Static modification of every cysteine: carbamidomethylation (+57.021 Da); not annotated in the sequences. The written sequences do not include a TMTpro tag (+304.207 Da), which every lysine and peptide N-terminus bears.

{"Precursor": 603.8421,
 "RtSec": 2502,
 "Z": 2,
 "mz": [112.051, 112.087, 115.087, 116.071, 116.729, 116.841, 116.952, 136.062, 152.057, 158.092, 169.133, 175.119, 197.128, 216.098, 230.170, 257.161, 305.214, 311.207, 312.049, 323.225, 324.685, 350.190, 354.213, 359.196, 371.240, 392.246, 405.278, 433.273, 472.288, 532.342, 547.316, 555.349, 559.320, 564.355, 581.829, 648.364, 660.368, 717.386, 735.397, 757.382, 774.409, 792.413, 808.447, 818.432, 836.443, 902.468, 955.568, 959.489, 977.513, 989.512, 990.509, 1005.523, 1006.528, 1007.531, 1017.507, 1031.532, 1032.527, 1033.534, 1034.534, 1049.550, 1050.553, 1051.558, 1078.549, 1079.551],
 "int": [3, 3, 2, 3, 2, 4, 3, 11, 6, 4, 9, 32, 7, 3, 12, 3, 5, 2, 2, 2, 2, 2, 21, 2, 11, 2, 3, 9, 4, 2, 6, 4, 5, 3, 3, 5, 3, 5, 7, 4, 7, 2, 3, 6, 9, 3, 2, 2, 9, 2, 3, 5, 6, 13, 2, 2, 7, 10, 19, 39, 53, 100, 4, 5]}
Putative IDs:
* QNTSTPVR | almost certain
Mods: only the fixed ones
Calculated mass: 1205.6689 Da
Intensity explained: 29%
Species: Homo sapiens
Precursor neutral mass: 1205.670 Da
Order taken from the database: P6-V7
Fragment matches: y1 = 175.119, y3 = 371.240, y4 = 472.288, y5 = 559.320, y6 = 660.368, y7 = 774.409, b1 = 433.273, b2 = 547.316, b3 = 648.364, b4 = 735.397, b5 = 836.443, y1-NH3 = 158.092, y2-NH3 = 257.161, y3-NH3 = 354.213, y7-NH3 = 757.382, b4-H2O = 717.386, b5-H2O = 818.432, a1 = 405.278, a5 = 808.447, imm. R-NH3 = 112.087, cleaved tag = 305.214

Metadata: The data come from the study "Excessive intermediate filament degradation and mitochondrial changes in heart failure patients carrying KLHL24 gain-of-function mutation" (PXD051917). organism=Homo sapiens. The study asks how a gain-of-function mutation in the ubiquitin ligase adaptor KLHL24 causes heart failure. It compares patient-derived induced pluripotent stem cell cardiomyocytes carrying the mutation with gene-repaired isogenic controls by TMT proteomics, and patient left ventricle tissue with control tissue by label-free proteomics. Protease for the digest: trypsin. Measured on Orbitrap Exploris 480 (HCD).